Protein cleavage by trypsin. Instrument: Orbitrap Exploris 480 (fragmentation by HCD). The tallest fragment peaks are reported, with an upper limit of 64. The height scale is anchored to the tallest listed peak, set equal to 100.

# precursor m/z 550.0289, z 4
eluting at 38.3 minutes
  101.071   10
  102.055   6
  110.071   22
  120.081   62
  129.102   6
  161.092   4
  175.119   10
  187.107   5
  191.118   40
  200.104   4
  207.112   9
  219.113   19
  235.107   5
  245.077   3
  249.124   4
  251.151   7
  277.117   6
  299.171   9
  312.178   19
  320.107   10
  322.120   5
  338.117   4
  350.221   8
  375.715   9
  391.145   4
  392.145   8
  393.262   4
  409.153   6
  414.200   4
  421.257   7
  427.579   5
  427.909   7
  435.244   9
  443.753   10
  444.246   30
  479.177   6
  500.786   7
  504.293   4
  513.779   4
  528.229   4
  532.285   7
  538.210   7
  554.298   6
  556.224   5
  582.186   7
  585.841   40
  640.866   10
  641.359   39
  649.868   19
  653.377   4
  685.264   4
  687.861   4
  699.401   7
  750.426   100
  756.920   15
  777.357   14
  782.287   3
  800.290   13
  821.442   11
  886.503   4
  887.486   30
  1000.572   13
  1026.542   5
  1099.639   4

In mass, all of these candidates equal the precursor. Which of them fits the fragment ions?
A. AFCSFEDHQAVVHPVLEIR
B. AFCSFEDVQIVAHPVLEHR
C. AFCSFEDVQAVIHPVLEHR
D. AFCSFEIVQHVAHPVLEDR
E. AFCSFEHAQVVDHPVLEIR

AFCSFEDVQAVIHPVLEHR, option C. Match counts for b and y ions: 10 for A, 19 for B, 22 for C, 8 for D and 8 for E.

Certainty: very high
Interpreted peaks: 101.071 -> imm(Q), 102.055 -> imm(E), 110.071 -> imm(H), 120.081 -> imm(F), 175.119 -> y1, 191.118 -> a2, 200.104 -> internal QA, 207.112 -> internal SF-CO, 219.113 -> b2, 235.107 -> internal SF, 245.077 -> internal ED, 249.124 -> internal FE-CO, 251.151 -> internal IH, 277.117 -> internal FE, 299.171 -> internal VQA, 312.178 -> y2, 320.107 -> internal FCS-H2O, 322.120 -> b3, 338.117 -> internal FCS, 350.221 -> internal VIH, 375.715 -> y6(2+), 391.145 -> b4-H2O, 392.145 -> internal FED, 409.153 -> b4, 414.200 -> internal DVQA, 421.257 -> internal AVIH, 435.244 -> y7-H2O(2+), 444.246 -> y7(2+), 479.177 -> internal SFED, 500.786 -> y8(2+), 528.229 -> a5, 538.210 -> b5-H2O, 554.298 -> y4, 556.224 -> b5, 585.841 -> y10(2+), 640.866 -> y11-H2O(2+), 641.359 -> y11-NH3(2+), 649.868 -> y11(2+), 653.377 -> y5, 685.264 -> b6, 699.401 -> y12(2+), 750.426 -> y6, 756.920 -> y13(2+), 782.287 -> b7-H2O, 800.290 -> b7, 821.442 -> y14(2+), 887.486 -> y7, 1000.572 -> y8, 1099.639 -> y9